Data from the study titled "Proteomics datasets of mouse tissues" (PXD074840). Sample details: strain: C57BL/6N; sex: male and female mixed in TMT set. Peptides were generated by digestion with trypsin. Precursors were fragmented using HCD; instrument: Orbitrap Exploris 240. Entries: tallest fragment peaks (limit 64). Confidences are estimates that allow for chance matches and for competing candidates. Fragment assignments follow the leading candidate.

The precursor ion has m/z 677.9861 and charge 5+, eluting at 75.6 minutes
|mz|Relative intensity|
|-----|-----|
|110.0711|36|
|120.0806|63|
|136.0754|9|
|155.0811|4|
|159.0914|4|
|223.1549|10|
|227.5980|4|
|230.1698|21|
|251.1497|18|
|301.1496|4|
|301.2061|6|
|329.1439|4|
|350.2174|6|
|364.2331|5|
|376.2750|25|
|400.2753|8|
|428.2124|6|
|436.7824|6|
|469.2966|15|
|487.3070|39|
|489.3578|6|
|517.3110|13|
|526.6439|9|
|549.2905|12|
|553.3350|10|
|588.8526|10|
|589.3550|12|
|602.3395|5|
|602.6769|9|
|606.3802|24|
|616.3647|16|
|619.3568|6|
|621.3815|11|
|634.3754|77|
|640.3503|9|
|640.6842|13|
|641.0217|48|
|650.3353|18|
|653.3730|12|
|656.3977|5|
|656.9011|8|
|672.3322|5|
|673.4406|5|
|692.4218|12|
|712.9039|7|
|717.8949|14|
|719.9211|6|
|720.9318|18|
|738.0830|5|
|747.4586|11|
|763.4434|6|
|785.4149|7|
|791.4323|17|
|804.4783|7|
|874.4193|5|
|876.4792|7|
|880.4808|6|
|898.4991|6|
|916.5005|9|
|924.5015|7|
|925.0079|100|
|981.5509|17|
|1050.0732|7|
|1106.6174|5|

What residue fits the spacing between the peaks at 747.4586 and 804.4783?
Here the gap is 57.0197, a match for glycine (G) with its residue mass of 57.0215.

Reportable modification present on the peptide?
Yes. To be listed: a TMT 6/10/11-plex tag on the N-terminus, deamidation on N7, a TMT 6/10/11-plex tag on K22 and a TMT 6/10/11-plex tag on K25.

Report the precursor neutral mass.
3384.894 Da = 5 × (m/z − 1.00728).

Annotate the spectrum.
y1 at 376.2750, y3 at 619.3568, y5(2+) at 553.3350, y6(2+) at 588.8526, y7(2+) at 653.3730, y8(2+) at 717.8949, y9(2+) at 791.4323, y11(2+) at 876.4792, y12(2+) at 925.0079, y13(2+) at 981.5509, y14(2+) at 1050.0732, y15(2+) at 1106.6174, y15(3+) at 738.0830, y20(3+) at 880.4808, b1 at 301.2061, b2 at 400.2753, b3 at 487.3070, b4 at 634.3754, b5 at 747.4586, b6 at 804.4783, b12(2+) at 712.9039, y3-NH3 at 602.3395, y12-NH3(2+) at 916.5005, b3-H2O at 469.2966, b4-H2O at 616.3647, a4 at 606.3802, int(PG) at 155.0811, int(IH-CO) at 223.1549, int(IH) at 251.1497, int(GN[+0.9840]GV) at 329.1439, int(VIH) at 350.2174, int(IHL) at 364.2331, immonium H at 110.0711, immonium F at 120.0806, tag ion at 230.1698, y6(2+) iso1 at 589.3550

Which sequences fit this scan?
[+229.1629]-AVSFIGN[+0.9840]GVVIHLPGLFEEAEK[+229.1629]NEK[+229.1629] - 90%

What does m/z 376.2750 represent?
The ion observed at m/z 376.2750 is y1. It represents the last residue (K), charge 1+.

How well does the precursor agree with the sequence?
The calculated value is m/z 677.9853, and the resulting error is +1.2 ppm.